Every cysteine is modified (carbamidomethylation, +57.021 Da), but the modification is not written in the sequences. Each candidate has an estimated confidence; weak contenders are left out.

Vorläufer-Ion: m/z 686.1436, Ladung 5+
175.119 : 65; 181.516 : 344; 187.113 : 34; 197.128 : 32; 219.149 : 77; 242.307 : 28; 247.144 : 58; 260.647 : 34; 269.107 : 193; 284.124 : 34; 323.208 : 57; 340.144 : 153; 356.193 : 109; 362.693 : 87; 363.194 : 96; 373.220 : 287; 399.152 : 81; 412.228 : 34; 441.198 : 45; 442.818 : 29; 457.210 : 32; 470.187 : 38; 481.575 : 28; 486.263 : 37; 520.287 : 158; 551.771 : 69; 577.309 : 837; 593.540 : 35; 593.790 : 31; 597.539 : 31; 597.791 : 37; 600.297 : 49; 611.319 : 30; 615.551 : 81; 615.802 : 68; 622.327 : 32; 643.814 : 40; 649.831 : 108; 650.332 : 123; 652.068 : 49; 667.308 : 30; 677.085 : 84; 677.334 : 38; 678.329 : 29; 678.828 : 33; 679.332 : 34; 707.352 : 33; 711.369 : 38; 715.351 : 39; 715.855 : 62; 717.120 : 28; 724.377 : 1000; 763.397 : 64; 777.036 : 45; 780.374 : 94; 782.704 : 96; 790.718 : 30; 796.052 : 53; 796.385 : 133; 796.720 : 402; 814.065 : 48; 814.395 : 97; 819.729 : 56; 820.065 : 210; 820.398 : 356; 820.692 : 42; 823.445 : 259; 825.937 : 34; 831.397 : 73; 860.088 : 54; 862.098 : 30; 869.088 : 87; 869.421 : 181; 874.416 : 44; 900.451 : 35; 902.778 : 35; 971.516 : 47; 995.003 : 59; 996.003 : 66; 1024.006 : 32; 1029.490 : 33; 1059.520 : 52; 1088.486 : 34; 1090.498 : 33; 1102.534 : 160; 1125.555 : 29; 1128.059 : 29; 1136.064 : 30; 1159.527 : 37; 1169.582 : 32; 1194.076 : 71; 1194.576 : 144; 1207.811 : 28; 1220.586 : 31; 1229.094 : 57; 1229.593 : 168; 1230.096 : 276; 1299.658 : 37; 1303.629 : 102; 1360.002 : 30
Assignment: MHAPPKPDDIPVMETSKLPDADAFVFGFPTR, 99%
Mods: none
Calculated mass: 3425.6788 Da
Bond coverage: 16 of 30
From protein: NAD(P)H dehydrogenase (quinone) (CHLRE_10g456000v5, A8I0H0)
Residues: 128-158
Ions assigned:
y1+	175.119
y3+	373.220
y3++	187.113
y4+	520.287
y4++	260.647
y5+	577.309
y6+	724.377
y6++	362.693
y7+	823.445
y7++	412.228
b2+	269.107
b3+	340.144
b8+	874.416
b10+	1102.534
b10++	551.771
b11++	600.297
b12++	649.831
b13++	715.351
b21++	1136.064
b22+++	796.052
b23++	1229.094
b23+++	819.729
y3-NH3+	356.193
y6-NH3+	707.352
b23-NH3++	1220.586
int(PV)	197.128
int(FV-CO)	219.149
int(FV)	247.144
int(PDA)	284.124
int(PPK)	323.208
int(PDAD)	399.152
int(PDDI)	441.198
int(PVME)	457.210
int(PDADA)	470.187
b12++ iso1	650.332
b13++ iso1	715.855
b22+++ iso1	796.385

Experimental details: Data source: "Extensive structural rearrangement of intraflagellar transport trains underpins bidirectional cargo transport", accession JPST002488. Species of origin: Chlamydomonas reinhardtii. The digesting enzyme was trypsin. The instrument in this experiment was Orbitrap Eclipse.